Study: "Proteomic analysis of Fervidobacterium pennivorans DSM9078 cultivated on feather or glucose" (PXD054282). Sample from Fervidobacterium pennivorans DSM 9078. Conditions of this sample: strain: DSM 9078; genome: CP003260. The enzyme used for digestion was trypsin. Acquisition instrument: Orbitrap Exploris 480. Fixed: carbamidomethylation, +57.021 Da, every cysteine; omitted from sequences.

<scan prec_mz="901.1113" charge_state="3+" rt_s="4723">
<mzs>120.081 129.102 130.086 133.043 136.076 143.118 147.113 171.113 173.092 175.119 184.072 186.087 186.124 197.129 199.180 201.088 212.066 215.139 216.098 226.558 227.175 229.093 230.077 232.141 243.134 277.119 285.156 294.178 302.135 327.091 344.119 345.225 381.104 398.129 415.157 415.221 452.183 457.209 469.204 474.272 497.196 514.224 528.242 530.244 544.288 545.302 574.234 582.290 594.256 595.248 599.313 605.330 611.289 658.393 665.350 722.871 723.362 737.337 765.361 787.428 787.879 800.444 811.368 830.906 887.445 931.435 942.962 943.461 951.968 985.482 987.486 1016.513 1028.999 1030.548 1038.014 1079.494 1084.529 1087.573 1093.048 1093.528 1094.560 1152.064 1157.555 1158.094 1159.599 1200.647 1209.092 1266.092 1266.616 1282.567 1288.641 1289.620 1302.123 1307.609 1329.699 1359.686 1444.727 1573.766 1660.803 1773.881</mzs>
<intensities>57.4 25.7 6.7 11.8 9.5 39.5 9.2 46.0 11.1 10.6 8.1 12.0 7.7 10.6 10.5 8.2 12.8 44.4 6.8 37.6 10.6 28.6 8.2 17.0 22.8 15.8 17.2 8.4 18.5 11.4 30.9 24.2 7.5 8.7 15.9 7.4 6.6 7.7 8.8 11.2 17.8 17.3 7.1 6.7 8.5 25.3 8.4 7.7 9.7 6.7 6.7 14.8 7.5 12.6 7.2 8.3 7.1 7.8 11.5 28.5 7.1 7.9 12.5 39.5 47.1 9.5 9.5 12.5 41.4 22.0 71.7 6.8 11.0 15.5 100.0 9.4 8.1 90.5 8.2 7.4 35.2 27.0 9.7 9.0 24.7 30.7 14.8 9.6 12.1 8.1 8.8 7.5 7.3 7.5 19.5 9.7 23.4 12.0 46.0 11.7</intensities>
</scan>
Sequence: VANNDLTAEISEDQ[Deamidated]IGKDEIAELGR, probability 50%; alternatively VANNDLTAEISEDQ[Deamidated]LGKDEIAELGR, probability 50%
The sequence fits with Ile and with Leu.
Neutral mass: 2700.312 Da
Ions assigned, taking the likeliest candidate:
143.118,a2
171.113,b2
173.092,internal TA
175.119,y1
186.087,internal AN
186.124,internal GK
197.129,internal LT-H2O
201.088,internal AE
215.139,internal LT
229.093,internal NN
230.077,internal ND
232.141,y2
243.134,internal EI
285.156,b3
302.135,internal TAE
344.119,internal NND
345.225,y3
415.157,internal ANND
415.221,internal LTAE
474.272,y4
497.196,b5-NH3
514.224,b5
544.288,y10^2+
545.302,y5
658.393,y6
665.350,y12^2+
722.871,y13^2+
787.428,y7
830.906,y15^2+
887.445,y16^2+
942.962,y17-H2O^2+
943.461,y17-NH3^2+
951.968,y17^2+
987.486,y18^2+
1028.999,y19-H2O^2+
1030.548,y9
1038.014,y19^2+
1087.573,y10
1094.560,y20^2+
1152.064,y21^2+
1200.647,y11
1209.092,y22^2+
1266.092,y23^2+
1329.699,y12
1444.727,y13
1573.766,y14
1660.803,y15
1773.881,y16